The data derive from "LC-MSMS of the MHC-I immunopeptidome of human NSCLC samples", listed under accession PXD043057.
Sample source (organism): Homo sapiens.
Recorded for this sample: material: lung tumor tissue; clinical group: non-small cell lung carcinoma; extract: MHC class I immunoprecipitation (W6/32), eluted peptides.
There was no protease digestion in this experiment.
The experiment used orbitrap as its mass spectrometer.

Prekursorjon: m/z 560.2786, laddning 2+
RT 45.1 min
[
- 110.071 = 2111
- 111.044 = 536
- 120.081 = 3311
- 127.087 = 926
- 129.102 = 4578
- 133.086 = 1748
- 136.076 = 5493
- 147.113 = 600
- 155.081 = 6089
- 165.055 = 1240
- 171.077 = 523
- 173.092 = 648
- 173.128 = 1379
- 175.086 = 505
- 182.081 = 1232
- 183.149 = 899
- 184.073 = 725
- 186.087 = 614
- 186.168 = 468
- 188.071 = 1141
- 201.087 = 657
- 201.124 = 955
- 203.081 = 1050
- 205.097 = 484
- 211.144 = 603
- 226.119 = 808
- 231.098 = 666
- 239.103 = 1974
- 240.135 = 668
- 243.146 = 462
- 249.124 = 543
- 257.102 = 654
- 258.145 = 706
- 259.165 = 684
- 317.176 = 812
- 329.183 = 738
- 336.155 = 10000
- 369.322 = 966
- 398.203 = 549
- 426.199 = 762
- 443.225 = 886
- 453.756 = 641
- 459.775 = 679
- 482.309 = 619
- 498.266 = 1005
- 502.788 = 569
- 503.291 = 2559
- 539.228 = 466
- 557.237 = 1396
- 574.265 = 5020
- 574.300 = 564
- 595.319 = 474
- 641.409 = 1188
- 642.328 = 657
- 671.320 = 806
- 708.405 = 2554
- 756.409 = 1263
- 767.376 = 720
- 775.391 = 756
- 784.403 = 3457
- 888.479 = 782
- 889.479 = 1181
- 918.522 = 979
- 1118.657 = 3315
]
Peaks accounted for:
* 182.081 = y1 +Y
* 239.103 = y2 +G
* 336.155 = y3 +P
* 258.145 = b2 +KE
* 329.183 = b3 +A
* 443.225 = b4 +N
* 574.265 = b5 +M
* 671.320 = b6 +P
* 784.403 = b7 +L
* 240.135 = b2-H2O
* 426.199 = b4-NH3
* 557.237 = b5-NH3
* 767.376 = b7-NH3
* 756.409 = a7
* 136.076 = Y immonium
Peptide call: KEANMPLPGY, probability 99%
Mods: none; Formula: C50H78N12O15S; Theoretical neutral mass: 1118.5430 Da; Share of listed intensity explained: 38%; Bond coverage: 8 of 9; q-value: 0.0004; Taxon: Homo sapiens; Neutral mass: 1118.543 Da; Stretches of unproven order: K1-E2